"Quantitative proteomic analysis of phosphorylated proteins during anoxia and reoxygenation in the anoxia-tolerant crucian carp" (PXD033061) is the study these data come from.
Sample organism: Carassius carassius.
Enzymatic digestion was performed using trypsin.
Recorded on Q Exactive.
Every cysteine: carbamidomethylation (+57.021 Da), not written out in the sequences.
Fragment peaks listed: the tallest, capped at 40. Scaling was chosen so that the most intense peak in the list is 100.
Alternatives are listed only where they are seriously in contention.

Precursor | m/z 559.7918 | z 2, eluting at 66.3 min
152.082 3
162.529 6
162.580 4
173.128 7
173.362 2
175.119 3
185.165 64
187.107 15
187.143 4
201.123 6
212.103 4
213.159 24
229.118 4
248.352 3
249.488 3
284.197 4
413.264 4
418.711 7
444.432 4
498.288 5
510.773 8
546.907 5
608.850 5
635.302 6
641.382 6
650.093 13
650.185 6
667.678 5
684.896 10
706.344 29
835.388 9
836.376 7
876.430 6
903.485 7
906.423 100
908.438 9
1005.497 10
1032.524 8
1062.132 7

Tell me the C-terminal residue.
Residue: lysine (K).

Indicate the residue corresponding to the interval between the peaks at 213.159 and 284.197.
Here the gap is 71.038, a match for alanine (A) with its residue mass of 71.037.

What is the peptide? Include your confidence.
  LVAEAMDELK - firm

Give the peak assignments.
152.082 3 unknown
162.529 6 unknown
162.580 4 unknown
173.128 7 unknown
173.362 2 unknown
175.119 3 unknown
185.165 64 a2
187.107 15 unknown
187.143 4 unknown
201.123 6 unknown
212.103 4 unknown
213.159 24 b2
229.118 4 unknown
248.352 3 unknown
249.488 3 unknown
284.197 4 b3
413.264 4 unknown
418.711 7 unknown
444.432 4 unknown
498.288 5 unknown
510.773 8 unknown
546.907 5 unknown
608.850 5 unknown
635.302 6 y5
641.382 6 unknown
650.093 13 unknown
650.185 6 unknown
667.678 5 unknown
684.896 10 unknown
706.344 29 y6
835.388 9 y7
836.376 7 unknown
876.430 6 unknown
903.485 7 unknown
906.423 100 y8
908.438 9 unknown
1005.497 10 y9
1032.524 8 unknown
1062.132 7 unknown

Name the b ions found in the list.
b2 and b3.

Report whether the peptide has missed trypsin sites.
No site was missed.

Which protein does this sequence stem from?
Malate dehydrogenase (LOC113054426, A0A6P6KWI7, Carassius auratus), residues 314 to 323; it is shared, with other genes numbering 1.